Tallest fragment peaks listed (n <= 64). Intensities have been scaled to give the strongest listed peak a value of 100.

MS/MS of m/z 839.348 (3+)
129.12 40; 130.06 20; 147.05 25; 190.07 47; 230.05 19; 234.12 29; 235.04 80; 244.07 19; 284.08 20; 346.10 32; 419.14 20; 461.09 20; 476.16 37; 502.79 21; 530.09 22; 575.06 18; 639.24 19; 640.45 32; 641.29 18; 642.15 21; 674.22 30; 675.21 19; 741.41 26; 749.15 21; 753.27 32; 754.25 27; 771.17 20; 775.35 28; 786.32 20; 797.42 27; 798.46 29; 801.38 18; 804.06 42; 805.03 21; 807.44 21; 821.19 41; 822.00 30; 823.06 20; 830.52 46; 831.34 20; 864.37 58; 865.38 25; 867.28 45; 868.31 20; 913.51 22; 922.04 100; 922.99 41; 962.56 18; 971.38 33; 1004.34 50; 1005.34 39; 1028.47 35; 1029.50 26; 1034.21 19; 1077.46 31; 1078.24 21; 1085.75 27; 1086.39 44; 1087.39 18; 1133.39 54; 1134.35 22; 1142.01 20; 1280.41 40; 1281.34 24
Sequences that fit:
  (+57.02)-C(+57.02)QDNVDSC(+57.02)TVFEHNNYGGQSK, probability 65%
  something else, probability 35%
Precursor neutral mass: 2515.022 Da
Peak labels:
129.12 40 y1-H2O+; 130.06 20 unknown; 147.05 25 y1+; 190.07 47 a1+; 230.05 19 unknown; 234.12 29 y2+; 235.04 80 unknown; 244.07 19 unknown; 284.08 20 unknown; 346.10 32 b2+; 419.14 20 y4+; 461.09 20 b3+; 476.16 37 y5+; 502.79 21 y9++; 530.09 22 unknown; 575.06 18 b4+; 639.24 19 y6+; 640.45 32 unknown; 641.29 18 unknown; 642.15 21 unknown; 674.22 30 b5+; 675.21 19 unknown; 741.41 26 unknown; 749.15 21 unknown; 753.27 32 y7+; 754.25 27 unknown; 771.17 20 b6-H2O+; 775.35 28 unknown; 786.32 20 unknown; 797.42 27 unknown; 798.46 29 unknown; 801.38 18 unknown; 804.06 42 unknown; 805.03 21 unknown; 807.44 21 unknown; 821.19 41 y14++; 822.00 30 unknown; 823.06 20 unknown; 830.52 46 unknown; 831.34 20 unknown; 864.37 58 y15++; 865.38 25 unknown; 867.28 45 y8+; 868.31 20 y8+ 13C; 913.51 22 unknown; 922.04 100 y16++; 922.99 41 unknown; 962.56 18 y17-H2O++; 971.38 33 y17++; 1004.34 50 y9+; 1005.34 39 y9+ 13C; 1028.47 35 y18++; 1029.50 26 unknown; 1034.21 19 unknown; 1077.46 31 unknown; 1078.24 21 unknown; 1085.75 27 unknown; 1086.39 44 y19++; 1087.39 18 unknown; 1133.39 54 y10+; 1134.35 22 y10+ 13C; 1142.01 20 b19++; 1280.41 40 y11+; 1281.34 24 y11+ 13C

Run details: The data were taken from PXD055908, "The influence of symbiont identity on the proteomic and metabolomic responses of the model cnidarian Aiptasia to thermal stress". The sample was obtained from Exaiptasia diaphana. Proteins were digested with trypsin. Instrument: Orbitrap Fusion Lumos; fragmentation: HCD. Fragments were measured at unit resolution, so match them within 0.5 m/z.